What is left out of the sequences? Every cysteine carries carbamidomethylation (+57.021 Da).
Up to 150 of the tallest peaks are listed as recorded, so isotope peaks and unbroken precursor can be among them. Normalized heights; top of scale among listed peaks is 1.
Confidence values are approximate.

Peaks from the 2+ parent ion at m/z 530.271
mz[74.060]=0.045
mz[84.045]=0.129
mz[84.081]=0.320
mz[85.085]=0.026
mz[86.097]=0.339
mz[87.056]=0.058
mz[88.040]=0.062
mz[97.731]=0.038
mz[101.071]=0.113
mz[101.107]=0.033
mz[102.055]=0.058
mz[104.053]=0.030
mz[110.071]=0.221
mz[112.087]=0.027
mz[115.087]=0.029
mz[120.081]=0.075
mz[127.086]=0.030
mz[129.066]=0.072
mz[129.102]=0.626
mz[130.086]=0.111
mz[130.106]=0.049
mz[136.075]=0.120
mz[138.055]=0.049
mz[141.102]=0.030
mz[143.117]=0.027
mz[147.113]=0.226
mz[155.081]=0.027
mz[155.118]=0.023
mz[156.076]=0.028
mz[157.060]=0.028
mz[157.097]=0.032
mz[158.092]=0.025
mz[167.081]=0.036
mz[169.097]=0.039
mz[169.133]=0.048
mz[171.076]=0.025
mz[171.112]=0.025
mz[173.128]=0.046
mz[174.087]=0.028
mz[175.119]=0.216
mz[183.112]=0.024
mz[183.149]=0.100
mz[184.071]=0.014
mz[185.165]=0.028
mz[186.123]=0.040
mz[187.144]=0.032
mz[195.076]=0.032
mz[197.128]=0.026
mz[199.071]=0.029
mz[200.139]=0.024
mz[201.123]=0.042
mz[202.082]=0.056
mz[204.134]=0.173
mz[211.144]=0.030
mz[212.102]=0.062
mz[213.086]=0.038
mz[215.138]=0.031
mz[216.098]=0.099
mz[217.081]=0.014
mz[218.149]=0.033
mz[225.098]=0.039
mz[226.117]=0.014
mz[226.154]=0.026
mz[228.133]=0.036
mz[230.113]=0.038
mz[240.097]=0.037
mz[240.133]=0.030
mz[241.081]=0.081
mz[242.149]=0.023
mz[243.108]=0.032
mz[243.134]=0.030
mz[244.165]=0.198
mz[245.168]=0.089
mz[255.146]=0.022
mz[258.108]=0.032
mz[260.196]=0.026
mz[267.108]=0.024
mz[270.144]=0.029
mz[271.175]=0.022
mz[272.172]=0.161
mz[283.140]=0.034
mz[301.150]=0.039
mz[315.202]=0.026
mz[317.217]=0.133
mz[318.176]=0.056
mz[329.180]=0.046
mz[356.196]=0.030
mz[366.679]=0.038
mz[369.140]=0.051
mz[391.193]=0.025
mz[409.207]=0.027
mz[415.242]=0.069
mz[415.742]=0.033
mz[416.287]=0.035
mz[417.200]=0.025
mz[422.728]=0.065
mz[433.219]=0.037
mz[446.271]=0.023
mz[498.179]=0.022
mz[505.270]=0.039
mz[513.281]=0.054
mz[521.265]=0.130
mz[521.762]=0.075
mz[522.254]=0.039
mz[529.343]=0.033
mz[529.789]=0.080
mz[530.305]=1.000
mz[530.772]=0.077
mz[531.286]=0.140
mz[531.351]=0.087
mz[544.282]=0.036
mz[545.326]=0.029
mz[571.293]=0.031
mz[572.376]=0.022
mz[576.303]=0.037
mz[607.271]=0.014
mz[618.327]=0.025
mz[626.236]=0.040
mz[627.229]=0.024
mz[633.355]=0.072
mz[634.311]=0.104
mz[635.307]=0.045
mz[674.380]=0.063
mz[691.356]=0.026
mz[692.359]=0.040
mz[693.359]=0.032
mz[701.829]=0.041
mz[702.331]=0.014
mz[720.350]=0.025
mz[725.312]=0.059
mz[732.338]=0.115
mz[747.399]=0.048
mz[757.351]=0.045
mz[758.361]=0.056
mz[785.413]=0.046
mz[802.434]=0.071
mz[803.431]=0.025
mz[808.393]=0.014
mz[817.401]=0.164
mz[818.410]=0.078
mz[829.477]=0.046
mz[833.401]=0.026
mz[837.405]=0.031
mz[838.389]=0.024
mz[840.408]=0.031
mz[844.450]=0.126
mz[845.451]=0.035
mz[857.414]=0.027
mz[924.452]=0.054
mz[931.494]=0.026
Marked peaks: y1 (147.11); y2 (204.13); y3 (317.22); y4 (416.29); y5 (545.33); y7 (802.43); b2 (258.11); y1-H2O (129.10); y1-NH3 (130.09); y2-H2O (186.12); y6-NH3^2 (329.18); b2-H2O (240.10); b2-NH3 (241.08); b3-NH3 (369.14); b4-NH3 (498.18); b5-H2O (626.24); b5-NH3 (627.23); b6-H2O (725.31); b7-H2O (838.39); a1 (101.07); a2 (230.11); prec-H2O^2 (521.27); imm. E-H2O (84.05); imm. K-NH3 (84.08); imm. L/I (86.10); imm. K (101.11); imm. E (102.06); imm. K-NH3 M+1 (85.09); y1-H2O M+1 (130.11); prec-H2O^2 M+1 (521.76); y7 M+1 (803.43)
Proposed peptides: {"QEQEEVLGK": "99%"}
Modified residues: none | Molecular formula: C44H74N12O18 | Matched intensity: 32% | Backbone bonds with an ion: 6 of 8 | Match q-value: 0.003 | From protein: Nesprin-1 (Syne1, Q6ZWR6) | Protein's organism: Mus musculus | Order taken from the database: Q1-E2, Q3-E4

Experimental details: Sample origin: Mus musculus. Experimental condition: material: whole brain; genotype: microglia-specific Grb2 knockout (Cx3cr1-Cre Grb2 fl/fl); health: hydrocephalus. Digestion: trypsin. Run on Q Exactive Plus, fragmented with HCD.